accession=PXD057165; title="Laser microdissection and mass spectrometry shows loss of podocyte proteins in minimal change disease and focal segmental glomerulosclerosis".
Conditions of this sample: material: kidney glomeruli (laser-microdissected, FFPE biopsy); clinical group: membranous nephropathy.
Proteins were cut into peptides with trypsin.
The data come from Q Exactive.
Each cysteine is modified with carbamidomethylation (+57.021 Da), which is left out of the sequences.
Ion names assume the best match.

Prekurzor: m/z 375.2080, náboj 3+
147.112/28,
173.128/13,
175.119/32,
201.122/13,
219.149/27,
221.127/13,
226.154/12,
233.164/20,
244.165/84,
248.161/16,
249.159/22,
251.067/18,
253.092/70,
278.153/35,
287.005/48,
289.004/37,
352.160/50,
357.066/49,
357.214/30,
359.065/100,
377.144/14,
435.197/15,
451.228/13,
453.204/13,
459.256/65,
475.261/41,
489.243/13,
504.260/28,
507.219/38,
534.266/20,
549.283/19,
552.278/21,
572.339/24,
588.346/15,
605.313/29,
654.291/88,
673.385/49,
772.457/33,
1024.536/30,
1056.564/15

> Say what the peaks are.
147.112: y1 | 221.127: y4-H2O^2 | 226.154: y2-H2O | 244.165: y2 | 352.160: b3 | 451.228: b4 | 459.256: y4 | 504.260: y9-NH3^2 | 534.266: b5-H2O | 552.278: b5 | 572.339: y5 | 673.385: y6 | 772.457: y7 | 1024.536: y9

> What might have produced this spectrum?
1) VN[Deamidated]HVTLSQPK: 95%

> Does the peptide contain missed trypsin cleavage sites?
None.

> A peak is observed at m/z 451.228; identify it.
m/z 451.228, ion b4, the first 4 residues (VNHV), charge 1+.

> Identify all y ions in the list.
y1, y2, y4, y5, y6, y7 and y9.

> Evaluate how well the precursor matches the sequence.
A theoretical m/z of 375.2084 puts the error at -1.0 ppm.